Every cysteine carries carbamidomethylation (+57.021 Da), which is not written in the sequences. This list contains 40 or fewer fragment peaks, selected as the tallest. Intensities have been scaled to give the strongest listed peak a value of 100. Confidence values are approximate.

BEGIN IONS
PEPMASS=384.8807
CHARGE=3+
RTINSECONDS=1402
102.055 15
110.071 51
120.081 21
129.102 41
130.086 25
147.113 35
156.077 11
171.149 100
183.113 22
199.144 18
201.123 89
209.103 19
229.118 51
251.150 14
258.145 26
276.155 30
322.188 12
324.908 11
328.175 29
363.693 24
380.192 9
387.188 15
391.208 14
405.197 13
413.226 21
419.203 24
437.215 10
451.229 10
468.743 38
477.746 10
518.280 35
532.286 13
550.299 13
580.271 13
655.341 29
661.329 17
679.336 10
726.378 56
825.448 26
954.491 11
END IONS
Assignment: VVEVAHLEEK (very strong, 99%)
Formula: C51H85N13O17; Theoretical neutral mass: 1151.6186 Da; Explained intensity: 81%; Order not shown by the fragments: none
Assigned peaks:
E immonium: 102.055
H immonium: 110.071
y(1)-18: 129.102
y(1)-17: 130.086
y(1): 147.113
a(2): 171.149
b(2): 199.144
int. VE-28: 201.123
int. AH: 209.103
int. VE: 229.118
int. HL: 251.150
y(2)-18: 258.145
y(2): 276.155
int. AHL: 322.188
y(6)^2+: 363.693
int. HLE: 380.192
y(3)-18: 387.188
y(3): 405.197
y(7)^2+: 413.226
int. EVAH: 437.215
int. AHLE: 451.229
y(8)-18^2+: 468.743
y(8)^2+: 477.746
y(4): 518.280
y(5): 655.341
y(6): 726.378
y(7): 825.448
y(8): 954.491

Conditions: Recorded for this sample: run type: standard; material: synthetic tryptic peptide pool. Setup: Orbitrap Fusion ETD, HCD. The sample consists of synthetic peptides.